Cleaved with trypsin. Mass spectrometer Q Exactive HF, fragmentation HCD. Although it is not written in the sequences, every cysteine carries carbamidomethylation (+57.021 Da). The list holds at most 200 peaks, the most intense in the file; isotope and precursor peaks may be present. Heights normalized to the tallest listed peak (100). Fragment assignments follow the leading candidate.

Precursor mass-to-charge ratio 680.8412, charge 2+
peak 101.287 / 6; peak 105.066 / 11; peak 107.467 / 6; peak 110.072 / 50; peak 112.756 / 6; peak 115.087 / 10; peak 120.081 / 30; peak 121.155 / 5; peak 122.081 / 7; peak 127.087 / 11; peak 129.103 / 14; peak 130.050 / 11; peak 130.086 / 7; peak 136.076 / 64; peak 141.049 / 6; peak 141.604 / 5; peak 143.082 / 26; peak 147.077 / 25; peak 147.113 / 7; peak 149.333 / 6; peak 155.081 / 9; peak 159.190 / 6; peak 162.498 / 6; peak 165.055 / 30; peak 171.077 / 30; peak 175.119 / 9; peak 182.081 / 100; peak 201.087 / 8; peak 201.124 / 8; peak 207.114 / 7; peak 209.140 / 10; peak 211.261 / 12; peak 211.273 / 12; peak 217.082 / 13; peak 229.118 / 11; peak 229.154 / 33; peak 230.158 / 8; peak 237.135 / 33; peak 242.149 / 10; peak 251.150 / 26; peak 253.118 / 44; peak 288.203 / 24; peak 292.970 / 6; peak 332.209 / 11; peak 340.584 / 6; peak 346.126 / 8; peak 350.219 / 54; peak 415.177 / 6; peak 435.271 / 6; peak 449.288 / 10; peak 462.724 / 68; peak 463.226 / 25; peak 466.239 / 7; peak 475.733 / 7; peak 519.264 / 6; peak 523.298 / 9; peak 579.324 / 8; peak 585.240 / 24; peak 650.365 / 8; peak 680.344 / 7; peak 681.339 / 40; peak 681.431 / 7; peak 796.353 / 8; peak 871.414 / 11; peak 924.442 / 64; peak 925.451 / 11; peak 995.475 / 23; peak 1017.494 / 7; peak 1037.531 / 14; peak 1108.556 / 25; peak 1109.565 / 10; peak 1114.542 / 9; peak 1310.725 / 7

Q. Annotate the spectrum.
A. 182.081 y1; 253.118 y2; 466.239 b4; 579.324 b5; 924.442 b8; 462.724 b8^2; 1037.531 b9; 519.264 b9^2; 1108.556 b10; 346.126 int ETD; 110.072 H immonium; 136.076 Y immonium; 463.226 b8^2 iso1; 925.451 b8 iso1; 1109.565 b10 iso1

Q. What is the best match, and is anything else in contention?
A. KHEAIETDIAAY
Conf.: 99%

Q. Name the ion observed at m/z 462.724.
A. The signal at m/z 462.724 is annotated b8^2: the first 8 residues (KHEAIETD), charge 2+.